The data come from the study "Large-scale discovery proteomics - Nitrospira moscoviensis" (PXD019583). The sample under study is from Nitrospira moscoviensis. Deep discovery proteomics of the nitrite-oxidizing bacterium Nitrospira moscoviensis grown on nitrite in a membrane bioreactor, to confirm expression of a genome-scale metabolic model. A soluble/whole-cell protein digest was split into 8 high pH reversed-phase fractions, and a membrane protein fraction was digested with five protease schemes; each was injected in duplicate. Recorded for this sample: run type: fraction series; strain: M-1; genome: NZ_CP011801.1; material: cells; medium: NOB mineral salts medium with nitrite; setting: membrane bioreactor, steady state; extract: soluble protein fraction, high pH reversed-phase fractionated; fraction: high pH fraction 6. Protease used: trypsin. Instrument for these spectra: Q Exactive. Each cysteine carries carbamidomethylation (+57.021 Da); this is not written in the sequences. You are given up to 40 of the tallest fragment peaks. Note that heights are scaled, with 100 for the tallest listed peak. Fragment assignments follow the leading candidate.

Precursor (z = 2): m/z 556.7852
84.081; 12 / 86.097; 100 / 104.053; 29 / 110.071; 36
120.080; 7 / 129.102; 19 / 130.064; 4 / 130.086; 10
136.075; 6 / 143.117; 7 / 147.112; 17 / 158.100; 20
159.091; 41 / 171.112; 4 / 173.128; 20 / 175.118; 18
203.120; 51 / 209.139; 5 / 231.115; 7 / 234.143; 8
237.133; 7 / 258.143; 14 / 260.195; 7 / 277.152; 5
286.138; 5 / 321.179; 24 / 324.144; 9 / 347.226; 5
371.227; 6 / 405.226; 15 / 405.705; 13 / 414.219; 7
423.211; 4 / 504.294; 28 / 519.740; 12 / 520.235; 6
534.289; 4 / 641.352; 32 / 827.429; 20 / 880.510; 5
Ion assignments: 175.118 is y1 | 405.226 is y3 | 504.294 is y4 | 641.352 is y5 | 321.179 is y5++ | 827.429 is y6 | 414.219 is y6++ | 286.138 is b3 | 405.705 is y6-NH3++ | 258.143 is a3 | 143.117 is GI-CO internal | 171.112 is GI internal | 203.120 is VM-CO internal | 209.139 is HV-CO internal | 231.115 is VM internal | 237.133 is HV internal | 324.144 is WH internal | 423.211 is WHV internal | 86.097 is imm(L/I) | 104.053 is imm(M) | 110.071 is imm(H) | 159.091 is imm(W)
Best candidate: DGIWHVVMR
P(correct): 0.99
Modifications: none
Elemental formula: C50H77N15O12S
Explained intensity: 73%
Bond coverage: 5 of 8
Protein match: Putative Nitrite oxidoreductase, membrane subunit (NITMOv2_3617, A0A0K2GGP7)
Stretches of unproven order: D1-I3, V7-M8